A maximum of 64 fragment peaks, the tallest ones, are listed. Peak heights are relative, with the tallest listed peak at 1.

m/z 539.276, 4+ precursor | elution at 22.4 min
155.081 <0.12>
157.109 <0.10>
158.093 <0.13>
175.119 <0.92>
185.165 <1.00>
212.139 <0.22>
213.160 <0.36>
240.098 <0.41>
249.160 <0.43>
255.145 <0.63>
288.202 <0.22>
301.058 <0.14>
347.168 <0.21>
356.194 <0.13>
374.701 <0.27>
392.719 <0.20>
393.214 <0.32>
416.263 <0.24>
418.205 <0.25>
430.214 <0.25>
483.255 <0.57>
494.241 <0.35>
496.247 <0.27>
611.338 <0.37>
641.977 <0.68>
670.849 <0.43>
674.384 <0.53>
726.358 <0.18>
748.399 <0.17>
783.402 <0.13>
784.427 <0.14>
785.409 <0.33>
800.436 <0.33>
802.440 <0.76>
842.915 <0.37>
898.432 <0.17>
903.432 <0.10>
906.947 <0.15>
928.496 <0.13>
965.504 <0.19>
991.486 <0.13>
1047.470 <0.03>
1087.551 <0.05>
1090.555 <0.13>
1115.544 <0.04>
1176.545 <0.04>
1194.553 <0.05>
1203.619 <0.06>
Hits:
1) VLEQDTQHIVNEHGHNRK (prob. 99%)
PTMs: none
Elemental formula: C90H144N32O30
Calculated monoisotopic mass: 2153.0726 Da
Matched intensity: 35%
Backbone bonds with an ion: 10 of 17
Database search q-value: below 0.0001
Stretches of unproven order: V1-L2, T6-Q7, N11-E12, G14-K18
Marked peaks: 185.165 a2; 670.849 y11²⁺; 842.915 y14²⁺; 611.338 y5; 213.160 b2; 785.409 y13²⁺; 374.701 y6²⁺; 496.247 y8²⁺; 430.214 y7-H2O²⁺; 726.358 y12-NH3²⁺; 898.432 y15-NH3²⁺; 748.399 y6; 906.947 y15²⁺; 1090.555 y9; 991.486 y8; 1203.619 y10

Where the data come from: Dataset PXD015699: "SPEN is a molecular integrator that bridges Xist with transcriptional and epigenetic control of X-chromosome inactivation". Sampled organism(s): Mus musculus. The proteins underwent trypsin digestion. Acquired on Q Exactive HF-X with HCD.